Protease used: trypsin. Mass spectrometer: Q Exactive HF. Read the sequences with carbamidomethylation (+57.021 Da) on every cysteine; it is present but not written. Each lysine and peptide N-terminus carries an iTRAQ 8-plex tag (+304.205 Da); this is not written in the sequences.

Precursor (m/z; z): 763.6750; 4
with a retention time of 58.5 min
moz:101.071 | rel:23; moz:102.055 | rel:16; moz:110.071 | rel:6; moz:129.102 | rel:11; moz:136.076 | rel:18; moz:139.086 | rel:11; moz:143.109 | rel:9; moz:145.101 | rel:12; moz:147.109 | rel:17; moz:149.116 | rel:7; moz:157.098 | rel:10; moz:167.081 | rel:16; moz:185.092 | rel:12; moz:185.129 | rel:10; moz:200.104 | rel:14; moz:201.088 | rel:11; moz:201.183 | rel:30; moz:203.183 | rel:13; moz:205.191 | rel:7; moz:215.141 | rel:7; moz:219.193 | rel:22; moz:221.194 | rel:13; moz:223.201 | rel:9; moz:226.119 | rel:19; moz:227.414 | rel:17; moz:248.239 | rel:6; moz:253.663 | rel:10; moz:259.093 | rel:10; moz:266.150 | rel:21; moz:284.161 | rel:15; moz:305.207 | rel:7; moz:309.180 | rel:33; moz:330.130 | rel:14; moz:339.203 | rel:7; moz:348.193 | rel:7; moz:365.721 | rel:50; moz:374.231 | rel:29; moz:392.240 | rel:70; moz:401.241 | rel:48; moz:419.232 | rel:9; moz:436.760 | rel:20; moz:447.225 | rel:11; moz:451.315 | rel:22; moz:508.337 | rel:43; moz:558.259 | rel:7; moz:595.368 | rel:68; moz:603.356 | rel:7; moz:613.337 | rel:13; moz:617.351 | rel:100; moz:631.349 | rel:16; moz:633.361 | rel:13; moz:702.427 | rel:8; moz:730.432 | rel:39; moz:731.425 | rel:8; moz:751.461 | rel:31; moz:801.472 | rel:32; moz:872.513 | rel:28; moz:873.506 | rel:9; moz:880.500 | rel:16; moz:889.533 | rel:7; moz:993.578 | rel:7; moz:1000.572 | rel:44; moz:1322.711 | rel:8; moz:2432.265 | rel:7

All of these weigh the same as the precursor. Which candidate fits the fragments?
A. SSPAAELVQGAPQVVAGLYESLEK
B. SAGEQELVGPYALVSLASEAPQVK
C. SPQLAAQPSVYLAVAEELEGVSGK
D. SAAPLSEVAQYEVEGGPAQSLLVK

C, namely SPQLAAQPSVYLAVAEELEGVSGK.

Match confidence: high
Assigned peaks:
ion	m/z
Q immonium	101.071
E immonium	102.055
GV-28 internal	129.102
Y immonium	136.076
GV internal	157.098
PS-18 internal	167.081
PS internal	185.092
LA internal	185.129
AQ internal	200.104
PQ internal	226.119
EE internal	259.093
PSV-18 internal	266.150
PSV internal	284.161
AEE internal	330.130
y4-17^2	339.203
b1	392.240
PSVY internal	447.225
y1	451.315
y2	508.337
y3	595.368
b3	617.351
b4	730.432
y5	751.461
b5	801.472
b6	872.513
y6	880.500
y7	993.578
b7	1000.572
y10	1322.711